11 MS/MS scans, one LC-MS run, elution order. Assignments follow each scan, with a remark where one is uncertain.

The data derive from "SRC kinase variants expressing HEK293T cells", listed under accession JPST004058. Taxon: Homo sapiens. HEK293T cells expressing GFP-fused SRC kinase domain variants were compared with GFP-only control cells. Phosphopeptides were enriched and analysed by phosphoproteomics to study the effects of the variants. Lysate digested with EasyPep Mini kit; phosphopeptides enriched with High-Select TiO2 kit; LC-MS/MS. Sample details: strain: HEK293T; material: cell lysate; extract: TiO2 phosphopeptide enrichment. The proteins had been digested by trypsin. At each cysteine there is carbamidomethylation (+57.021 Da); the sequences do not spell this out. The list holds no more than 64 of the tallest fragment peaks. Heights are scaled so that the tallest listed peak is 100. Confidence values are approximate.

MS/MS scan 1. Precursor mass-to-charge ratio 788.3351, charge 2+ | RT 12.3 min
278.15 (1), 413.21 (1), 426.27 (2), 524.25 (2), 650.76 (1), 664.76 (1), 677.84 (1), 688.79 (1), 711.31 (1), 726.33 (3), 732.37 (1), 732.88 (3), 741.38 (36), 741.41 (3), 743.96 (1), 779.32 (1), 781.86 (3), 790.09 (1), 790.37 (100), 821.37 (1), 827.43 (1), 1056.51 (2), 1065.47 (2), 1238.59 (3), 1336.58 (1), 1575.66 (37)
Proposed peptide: AEASSGDHPTDTEMK
Reliability: 0.60
Runners-up: nothing close
Fragment assignments: 278.15 -> y2; 821.37 -> y7; 779.32 -> precursor-H2O^2; 1575.66 -> precursor

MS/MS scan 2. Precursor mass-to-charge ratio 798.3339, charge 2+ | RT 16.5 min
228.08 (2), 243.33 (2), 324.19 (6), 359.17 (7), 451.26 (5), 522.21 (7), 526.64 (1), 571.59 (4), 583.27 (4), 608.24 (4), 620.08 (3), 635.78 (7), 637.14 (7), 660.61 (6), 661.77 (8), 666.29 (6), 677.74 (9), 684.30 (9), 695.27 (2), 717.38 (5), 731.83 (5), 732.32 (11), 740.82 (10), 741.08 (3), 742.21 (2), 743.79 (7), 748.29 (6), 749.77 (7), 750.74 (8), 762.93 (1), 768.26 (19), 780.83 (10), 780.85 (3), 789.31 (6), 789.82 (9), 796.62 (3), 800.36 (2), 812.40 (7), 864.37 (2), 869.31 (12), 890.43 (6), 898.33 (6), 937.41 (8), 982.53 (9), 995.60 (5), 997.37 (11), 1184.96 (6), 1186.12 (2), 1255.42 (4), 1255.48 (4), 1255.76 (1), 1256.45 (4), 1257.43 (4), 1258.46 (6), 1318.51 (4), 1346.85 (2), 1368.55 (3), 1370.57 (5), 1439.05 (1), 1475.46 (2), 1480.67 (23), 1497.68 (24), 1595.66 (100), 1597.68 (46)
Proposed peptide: QVIEEQTTSHES(ph)Q
Reliability: 0.50
Runners-up: QVIEEQTTS(ph)HESQ 0.25; QVIEEQTT(ph)SHESQ 0.10
The peaks do not settle the modification site.
Fragment assignments (first sequence): 768.26 -> y6; 869.31 -> y7; 997.37 -> y8; 1368.55 -> y11; 635.78 -> y11-H3PO4^2; 324.19 -> b3-NH3; 789.31 -> precursor-H2O^2; 789.82 -> precursor-NH3^2; 1595.66 -> precursor

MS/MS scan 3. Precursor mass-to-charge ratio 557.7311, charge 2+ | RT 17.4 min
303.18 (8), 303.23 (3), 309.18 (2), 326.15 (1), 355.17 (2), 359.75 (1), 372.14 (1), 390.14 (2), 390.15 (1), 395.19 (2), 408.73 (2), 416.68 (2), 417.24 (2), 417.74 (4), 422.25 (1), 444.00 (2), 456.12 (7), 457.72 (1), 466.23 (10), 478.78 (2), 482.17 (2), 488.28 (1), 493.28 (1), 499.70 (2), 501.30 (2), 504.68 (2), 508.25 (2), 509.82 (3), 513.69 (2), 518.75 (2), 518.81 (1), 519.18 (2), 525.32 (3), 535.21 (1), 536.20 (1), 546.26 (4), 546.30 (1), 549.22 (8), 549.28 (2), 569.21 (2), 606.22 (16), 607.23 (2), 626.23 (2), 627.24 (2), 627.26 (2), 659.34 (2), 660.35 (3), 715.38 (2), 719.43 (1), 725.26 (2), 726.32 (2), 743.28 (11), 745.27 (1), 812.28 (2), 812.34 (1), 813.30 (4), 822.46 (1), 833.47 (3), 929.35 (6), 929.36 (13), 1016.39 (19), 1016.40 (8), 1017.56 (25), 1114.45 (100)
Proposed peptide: PDY(ph)LGADQR
Reliability: 0.90
Runners-up: nothing close
Fragment assignments: 303.18 -> y2; 546.26 -> y5; 659.34 -> y6; 456.12 -> b3; 569.21 -> b4; 626.23 -> b5; 812.28 -> b7; 549.22 -> precursor-NH3^2; 1114.45 -> precursor

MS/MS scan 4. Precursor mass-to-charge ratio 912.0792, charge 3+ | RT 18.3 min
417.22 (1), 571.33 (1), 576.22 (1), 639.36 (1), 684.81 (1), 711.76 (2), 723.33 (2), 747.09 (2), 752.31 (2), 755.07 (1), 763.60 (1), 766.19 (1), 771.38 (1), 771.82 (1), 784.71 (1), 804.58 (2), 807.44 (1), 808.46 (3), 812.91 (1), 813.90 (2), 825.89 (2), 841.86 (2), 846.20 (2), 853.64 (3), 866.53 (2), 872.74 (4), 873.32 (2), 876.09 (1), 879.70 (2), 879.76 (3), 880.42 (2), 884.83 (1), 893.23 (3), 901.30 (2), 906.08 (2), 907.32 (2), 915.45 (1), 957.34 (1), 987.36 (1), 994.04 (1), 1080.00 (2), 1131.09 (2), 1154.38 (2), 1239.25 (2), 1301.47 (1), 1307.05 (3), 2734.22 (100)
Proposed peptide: GSTTNDPPKQS(ph)PGSTS(ph)PKPPHTLSR
Reliability: 0.40
Runners-up: GSTTNDPPKQS(ph)PGS(ph)TSPKPPHTLSR 0.10; GSTTNDPPKQS(ph)PGST(ph)SPKPPHTLSR 0.05
The peaks do not settle the modification site.
Fragment assignments (first sequence): 807.44 -> y7; 771.38 -> y14^2; 1080.00 -> y19^2; 576.22 -> b6; 880.42 -> b9-H2O; 906.08 -> precursor-H2O^3; 2734.22 -> precursor

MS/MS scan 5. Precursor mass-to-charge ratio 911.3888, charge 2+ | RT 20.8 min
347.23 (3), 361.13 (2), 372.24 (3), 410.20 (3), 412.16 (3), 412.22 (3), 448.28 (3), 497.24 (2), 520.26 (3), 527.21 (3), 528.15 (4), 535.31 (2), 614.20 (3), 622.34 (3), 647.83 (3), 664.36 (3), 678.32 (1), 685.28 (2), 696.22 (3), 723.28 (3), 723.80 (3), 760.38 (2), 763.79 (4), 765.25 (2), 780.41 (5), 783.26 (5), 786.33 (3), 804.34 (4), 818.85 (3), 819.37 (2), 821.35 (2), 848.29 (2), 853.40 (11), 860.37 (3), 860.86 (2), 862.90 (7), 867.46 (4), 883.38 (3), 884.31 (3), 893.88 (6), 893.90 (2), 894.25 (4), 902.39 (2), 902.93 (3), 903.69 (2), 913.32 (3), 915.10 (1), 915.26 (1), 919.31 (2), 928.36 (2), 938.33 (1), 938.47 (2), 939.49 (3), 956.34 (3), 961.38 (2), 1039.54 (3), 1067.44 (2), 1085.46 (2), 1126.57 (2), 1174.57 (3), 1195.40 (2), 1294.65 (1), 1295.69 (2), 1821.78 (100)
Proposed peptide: DASSS(ph)PASTASSASSTSLK
Reliability: 0.90
Runners-up: DASS(ph)SPASTASSASSTSLK 0.05
The peaks do not settle the modification site.
Fragment assignments (first sequence): 347.23 -> y3; 448.28 -> y4; 535.31 -> y5; 622.34 -> y6; 780.41 -> y8; 867.46 -> y9; 938.47 -> y10; 1039.54 -> y11; 520.26 -> y11^2; 1126.57 -> y12; 1294.65 -> y14; 647.83 -> y14^2; 361.13 -> b4; 696.22 -> b7; 783.26 -> b8; 884.31 -> b9; 527.21 -> b6-H3PO4; 685.28 -> b8-H3PO4; 765.25 -> b8-H2O; 786.33 -> b9-H3PO4; 902.39 -> precursor-H2O^2; 1821.78 -> precursor

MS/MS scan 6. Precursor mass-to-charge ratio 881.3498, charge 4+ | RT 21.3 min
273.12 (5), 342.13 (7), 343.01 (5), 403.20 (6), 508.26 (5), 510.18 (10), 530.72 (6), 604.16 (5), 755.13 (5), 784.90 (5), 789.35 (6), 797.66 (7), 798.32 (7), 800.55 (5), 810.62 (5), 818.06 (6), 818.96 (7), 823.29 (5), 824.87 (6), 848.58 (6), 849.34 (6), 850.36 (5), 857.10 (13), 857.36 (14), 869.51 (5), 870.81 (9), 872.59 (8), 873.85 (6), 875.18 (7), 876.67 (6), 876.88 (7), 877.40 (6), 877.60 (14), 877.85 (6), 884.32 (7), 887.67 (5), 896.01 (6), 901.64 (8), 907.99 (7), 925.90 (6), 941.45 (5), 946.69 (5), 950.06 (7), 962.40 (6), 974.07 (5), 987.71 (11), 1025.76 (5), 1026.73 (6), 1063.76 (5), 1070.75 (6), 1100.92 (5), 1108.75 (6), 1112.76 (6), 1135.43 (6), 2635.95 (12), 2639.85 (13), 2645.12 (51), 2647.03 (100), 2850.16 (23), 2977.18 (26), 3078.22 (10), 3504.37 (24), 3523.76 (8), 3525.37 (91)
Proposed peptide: EGEET(ph)EGSEEDDKENDKTEEM(ox)PNDSVLENK
Reliability: 0.25
Runners-up: EGEETEGS(ph)EEDDKENDKTEEM(ox)PNDSVLENK 0.20; EGEETEGSEEDDKENDKT(ph)EEM(ox)PNDSVLENK 0.10
The peaks do not settle the modification site.
Fragment assignments (first sequence): 508.26 -> y9^2; 789.35 -> y20^3; 3078.22 -> y26; 1026.73 -> y26^3; 1112.76 -> y28^3; 870.81 -> b15-H2O^2

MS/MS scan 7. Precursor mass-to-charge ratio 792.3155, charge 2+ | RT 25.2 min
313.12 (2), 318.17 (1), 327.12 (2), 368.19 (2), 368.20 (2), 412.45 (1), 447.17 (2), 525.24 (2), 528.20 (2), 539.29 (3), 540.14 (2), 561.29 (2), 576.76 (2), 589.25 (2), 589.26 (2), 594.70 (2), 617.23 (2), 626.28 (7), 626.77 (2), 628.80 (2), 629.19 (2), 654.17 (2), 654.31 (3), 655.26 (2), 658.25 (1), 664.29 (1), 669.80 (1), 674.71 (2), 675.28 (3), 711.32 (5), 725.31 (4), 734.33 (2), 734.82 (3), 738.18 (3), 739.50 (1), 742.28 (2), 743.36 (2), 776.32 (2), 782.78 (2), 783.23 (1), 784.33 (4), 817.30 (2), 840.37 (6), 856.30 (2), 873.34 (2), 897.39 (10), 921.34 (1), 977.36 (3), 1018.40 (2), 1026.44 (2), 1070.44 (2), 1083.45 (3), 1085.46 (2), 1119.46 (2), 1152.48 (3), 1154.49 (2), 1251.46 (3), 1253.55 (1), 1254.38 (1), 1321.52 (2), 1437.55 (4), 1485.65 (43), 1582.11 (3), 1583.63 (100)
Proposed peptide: FSVS(ph)GEGEGDATYGK
Reliability: 0.90
Runners-up: FS(ph)VSGEGEGDATYGK 0.10
The peaks do not settle the modification site.
Fragment assignments (first sequence): 539.29 -> y5; 654.31 -> y6; 711.32 -> y7; 840.37 -> y8; 897.39 -> y9; 1026.44 -> y10; 1083.45 -> y11; 675.28 -> y13^2; 1152.48 -> y12-H3PO4; 626.28 -> y13-H3PO4^2; 669.80 -> y14-H3PO4^2; 589.26 -> b6-H3PO4; 1018.40 -> b11-H3PO4; 1119.46 -> b12-H3PO4; 1583.63 -> precursor

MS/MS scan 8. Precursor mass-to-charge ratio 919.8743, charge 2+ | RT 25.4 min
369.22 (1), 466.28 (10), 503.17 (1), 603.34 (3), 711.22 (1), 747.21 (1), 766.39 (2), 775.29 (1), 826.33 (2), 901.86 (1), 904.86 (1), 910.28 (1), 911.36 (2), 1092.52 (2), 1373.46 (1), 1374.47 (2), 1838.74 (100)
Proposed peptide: STAY(ph)EDYYYHPPPR
Reliability: 0.75
Runners-up: S(ph)TAYEDYYYHPPPR 0.10
The peaks do not settle the modification site.
Fragment assignments (first sequence): 369.22 -> y3; 466.28 -> y4; 603.34 -> y5; 766.39 -> y6; 1092.52 -> y8; 747.21 -> b6; 910.28 -> b7; 1373.46 -> b10; 775.29 -> b12-H2O^2; 911.36 -> precursor-NH3^2; 1838.74 -> precursor

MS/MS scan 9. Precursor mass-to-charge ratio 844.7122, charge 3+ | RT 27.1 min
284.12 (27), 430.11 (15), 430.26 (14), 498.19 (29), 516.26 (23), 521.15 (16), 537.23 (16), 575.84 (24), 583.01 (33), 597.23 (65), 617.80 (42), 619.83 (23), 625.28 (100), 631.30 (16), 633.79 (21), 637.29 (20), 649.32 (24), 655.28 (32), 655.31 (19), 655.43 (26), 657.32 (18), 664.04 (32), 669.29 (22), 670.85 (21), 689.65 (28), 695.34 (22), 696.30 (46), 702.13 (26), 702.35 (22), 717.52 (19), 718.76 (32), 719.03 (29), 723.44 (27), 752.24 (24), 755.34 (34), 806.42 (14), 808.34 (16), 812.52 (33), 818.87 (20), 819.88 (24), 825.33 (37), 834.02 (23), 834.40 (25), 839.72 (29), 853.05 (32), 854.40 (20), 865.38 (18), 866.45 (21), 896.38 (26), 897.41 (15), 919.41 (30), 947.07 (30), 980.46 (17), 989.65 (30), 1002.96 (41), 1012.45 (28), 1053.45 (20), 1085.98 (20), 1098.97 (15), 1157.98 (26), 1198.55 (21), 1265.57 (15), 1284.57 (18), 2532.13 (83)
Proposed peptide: SHISETPLDSESPQQAEVS(ph)PDAK
Reliability: 0.90
Runners-up: nothing close
Fragment assignments: 597.23 -> y5; 696.30 -> y6; 825.33 -> y7; 896.38 -> y8; 625.28 -> y11^2; 655.31 -> b6; 980.46 -> b9; 818.87 -> b15^2; 854.40 -> b16^2; 1157.98 -> b21^2; 637.29 -> b6-H2O; 1265.57 -> b12-H2O; 1002.96 -> b19-H3PO4^2; 284.12 -> internal PDA

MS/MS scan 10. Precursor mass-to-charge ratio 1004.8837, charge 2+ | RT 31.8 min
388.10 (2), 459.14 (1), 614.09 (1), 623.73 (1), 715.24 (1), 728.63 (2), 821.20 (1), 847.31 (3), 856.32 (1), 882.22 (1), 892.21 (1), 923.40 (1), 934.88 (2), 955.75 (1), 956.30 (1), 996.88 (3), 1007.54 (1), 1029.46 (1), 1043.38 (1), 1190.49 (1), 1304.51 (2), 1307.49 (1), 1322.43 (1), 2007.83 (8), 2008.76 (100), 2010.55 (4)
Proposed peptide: SGY(ph)AFVDCPDEHWAM(ox)K
Reliability: 0.60
Runners-up: S(ph)GYAFVDCPDEHWAM(ox)K 0.30
The peaks do not settle the modification site.
Fragment assignments (first sequence): 1029.46 -> y8; 1304.51 -> y10; 388.10 -> b3; 459.14 -> b4; 2008.76 -> precursor

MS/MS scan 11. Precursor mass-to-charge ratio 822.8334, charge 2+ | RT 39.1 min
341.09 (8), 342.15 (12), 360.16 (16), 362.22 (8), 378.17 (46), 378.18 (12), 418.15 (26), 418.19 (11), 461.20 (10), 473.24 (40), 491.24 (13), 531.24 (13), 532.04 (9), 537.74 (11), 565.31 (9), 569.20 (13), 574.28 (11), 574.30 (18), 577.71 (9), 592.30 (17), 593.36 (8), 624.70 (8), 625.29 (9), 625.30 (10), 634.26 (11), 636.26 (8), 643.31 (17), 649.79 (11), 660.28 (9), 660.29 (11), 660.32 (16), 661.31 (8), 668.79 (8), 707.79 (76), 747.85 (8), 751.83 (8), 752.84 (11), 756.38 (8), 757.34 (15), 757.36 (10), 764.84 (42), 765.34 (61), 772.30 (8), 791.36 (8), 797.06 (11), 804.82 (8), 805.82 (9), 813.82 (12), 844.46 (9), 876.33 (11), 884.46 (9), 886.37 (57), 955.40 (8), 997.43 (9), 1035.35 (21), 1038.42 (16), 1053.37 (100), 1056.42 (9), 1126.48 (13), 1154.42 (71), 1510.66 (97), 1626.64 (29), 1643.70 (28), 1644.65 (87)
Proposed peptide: ETFLTS(ph)PEELY(ph)R
Reliability: 0.99
Runners-up: nothing close
Fragment assignments: 418.15 -> y2; 531.24 -> y3; 660.28 -> y4; 886.37 -> y6; 1053.37 -> y7; 1154.42 -> y8; 577.71 -> y8^2; 634.26 -> y9^2; 707.79 -> y10^2; 378.17 -> b3; 491.24 -> b4; 592.30 -> b5; 772.30 -> y5-NH3; 955.40 -> y7-H3PO4; 1035.35 -> y7-H2O; 1056.42 -> y8-H3PO4; 569.20 -> y8-NH3^2; 360.16 -> b3-H2O; 473.24 -> b4-H2O; 574.28 -> b5-H2O; 661.31 -> b6-H3PO4; 813.82 -> precursor-H2O^2